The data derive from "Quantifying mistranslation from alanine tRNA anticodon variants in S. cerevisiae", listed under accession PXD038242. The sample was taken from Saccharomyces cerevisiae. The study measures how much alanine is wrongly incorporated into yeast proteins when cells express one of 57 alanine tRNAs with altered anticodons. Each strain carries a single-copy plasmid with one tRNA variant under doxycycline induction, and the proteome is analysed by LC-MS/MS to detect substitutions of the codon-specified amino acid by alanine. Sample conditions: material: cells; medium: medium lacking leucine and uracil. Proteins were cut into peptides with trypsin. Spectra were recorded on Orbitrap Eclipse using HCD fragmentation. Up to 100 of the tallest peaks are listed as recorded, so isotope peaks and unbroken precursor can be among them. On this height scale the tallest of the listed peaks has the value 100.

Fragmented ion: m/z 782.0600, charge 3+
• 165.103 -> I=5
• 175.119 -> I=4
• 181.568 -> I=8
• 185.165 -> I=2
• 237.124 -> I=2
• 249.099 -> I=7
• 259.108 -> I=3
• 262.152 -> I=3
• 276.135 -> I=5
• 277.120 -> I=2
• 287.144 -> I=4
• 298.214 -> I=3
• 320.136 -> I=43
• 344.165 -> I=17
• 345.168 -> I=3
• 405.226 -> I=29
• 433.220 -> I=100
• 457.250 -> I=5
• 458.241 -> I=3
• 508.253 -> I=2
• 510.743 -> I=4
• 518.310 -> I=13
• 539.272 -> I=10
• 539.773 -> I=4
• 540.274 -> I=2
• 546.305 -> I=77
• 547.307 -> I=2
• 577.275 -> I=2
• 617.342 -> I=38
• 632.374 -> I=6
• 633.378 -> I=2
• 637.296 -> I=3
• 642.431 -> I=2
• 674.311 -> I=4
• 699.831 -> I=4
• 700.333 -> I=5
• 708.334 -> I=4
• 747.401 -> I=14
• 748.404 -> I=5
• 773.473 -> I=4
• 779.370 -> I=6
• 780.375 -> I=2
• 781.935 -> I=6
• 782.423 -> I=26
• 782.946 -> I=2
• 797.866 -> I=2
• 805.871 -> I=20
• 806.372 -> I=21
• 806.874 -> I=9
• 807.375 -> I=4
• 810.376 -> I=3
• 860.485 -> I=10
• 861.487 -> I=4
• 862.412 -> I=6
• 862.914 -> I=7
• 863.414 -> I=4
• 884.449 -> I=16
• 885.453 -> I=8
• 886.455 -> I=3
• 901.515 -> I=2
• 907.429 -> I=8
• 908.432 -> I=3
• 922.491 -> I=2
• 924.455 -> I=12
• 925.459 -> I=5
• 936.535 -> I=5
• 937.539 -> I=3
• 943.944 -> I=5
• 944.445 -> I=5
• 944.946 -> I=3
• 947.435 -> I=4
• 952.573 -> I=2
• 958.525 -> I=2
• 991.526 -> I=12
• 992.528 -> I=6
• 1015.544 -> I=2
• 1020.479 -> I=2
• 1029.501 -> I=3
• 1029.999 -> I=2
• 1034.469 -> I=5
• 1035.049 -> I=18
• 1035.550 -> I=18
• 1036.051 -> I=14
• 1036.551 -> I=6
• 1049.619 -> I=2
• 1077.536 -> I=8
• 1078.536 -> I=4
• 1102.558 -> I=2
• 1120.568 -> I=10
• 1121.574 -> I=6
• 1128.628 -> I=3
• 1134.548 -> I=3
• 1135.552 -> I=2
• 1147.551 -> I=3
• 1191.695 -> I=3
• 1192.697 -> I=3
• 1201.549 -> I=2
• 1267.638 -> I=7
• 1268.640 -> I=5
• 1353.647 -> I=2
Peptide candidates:
1) AGEHLEAAQK[+42.0106]FEMIDSK[+42.0106]ISR | 0.90
Mods: acetylation on K10 and acetylation on K17
Chemical formula: C101H162N28O34S
Theoretical neutral mass: 2343.1529 Da
Precursor mass error: +2.2 ppm
Matched intensity: 19%
Cleavages seen: 13 of 19
From protein: Nucleoporin NUP157 (NUP157, P40064)
Residues: 906-925
Species: Saccharomyces cerevisiae
Neutral mass: 2343.158 Da
Residues the ladder does not order: A1-L5, S16-I18
What each peak is:
y6	747.401
y8	991.526
b10++	539.272
y9	1120.568
y7	860.485
b9	907.429
b10	1077.536
y10	1267.638
b8	779.370
y5	632.374
y9 isotope	1121.574
y8 isotope	992.528
y10 isotope	1268.640
y6 isotope	748.404
b7	708.334
y7 isotope	861.487
b10 isotope	1078.536
y1	175.119
b10++ isotope	539.773
b9 isotope	908.432
b6	637.296
y2	262.152
y9-H2O	1102.558
b10++ 2nd isotope	540.274
b5	508.253
y5 isotope	633.378
b8 isotope	780.375
b12	1353.647